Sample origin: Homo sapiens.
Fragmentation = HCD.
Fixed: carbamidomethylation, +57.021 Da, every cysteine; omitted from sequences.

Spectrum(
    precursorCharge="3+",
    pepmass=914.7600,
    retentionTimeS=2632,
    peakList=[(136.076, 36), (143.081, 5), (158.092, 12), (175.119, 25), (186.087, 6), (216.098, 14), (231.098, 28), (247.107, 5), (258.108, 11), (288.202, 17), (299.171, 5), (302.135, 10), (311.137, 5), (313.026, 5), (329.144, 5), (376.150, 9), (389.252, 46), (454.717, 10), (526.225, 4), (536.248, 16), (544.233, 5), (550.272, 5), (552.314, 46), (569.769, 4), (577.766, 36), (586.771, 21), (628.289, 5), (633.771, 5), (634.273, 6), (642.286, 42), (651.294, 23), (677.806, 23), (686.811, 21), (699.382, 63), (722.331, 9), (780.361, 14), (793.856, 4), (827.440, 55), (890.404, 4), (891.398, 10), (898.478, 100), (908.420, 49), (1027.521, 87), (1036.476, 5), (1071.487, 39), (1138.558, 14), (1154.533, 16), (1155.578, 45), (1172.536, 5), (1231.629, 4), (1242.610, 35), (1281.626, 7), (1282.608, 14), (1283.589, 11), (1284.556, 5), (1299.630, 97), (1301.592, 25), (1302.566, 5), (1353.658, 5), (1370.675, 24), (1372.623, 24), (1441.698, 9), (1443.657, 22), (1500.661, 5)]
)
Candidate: NALNHTEQYTEAAGSQEAQFYTLR
Reliability: 99%
Molecular formula: C118H176N34O42 | Calculated mass: 2741.2681 Da | Precursor mass error: -3.6 ppm | Bonds covered: 20 of 23 | Source protein: Xaa-Arg dipeptidase (PM20D2, Q8IYS1) | Protein's organism: Homo sapiens | Measured neutral mass: 2741.258 Da | Stretches of unproven order: N1-A2, N4-H5, T6-E7
Annotation:
- 136.076: imm Y
- 143.081: internal AA
- 158.092: a2
- 175.119: y1
- 186.087: b2
- 216.098: internal SQ
- 231.098: internal TE
- 258.108: internal EQ
- 288.202: y2
- 299.171: b3
- 302.135: internal TEA
- 311.137: internal FY
- 329.144: internal QEA
- 389.252: y3
- 454.717: b8++
- 536.248: b9++
- 550.272: b5
- 552.314: y4
- 577.766: b10-H2O++
- 586.771: b10++
- 642.286: b11-H2O++
- 651.294: b11++
- 677.806: b12-H2O++
- 686.811: b12++
- 699.382: y5
- 722.331: b13++
- 780.361: b7
- 827.440: y6
- 890.404: b8-H2O
- 891.398: b8-NH3
- 898.478: y7
- 908.420: b8
- 1027.521: y8
- 1071.487: b9
- 1138.558: y9-NH3
- 1154.533: b10-H2O
- 1155.578: y9
- 1172.536: b10
- 1242.610: y10
- 1281.626: y11-H2O
- 1282.608: y11-NH3
- 1284.556: b11-NH3
- 1299.630: y11
- 1301.592: b11
- 1353.658: y12-NH3
- 1370.675: y12
- 1372.623: b12
- 1441.698: y13
- 1443.657: b13
- 1500.661: b14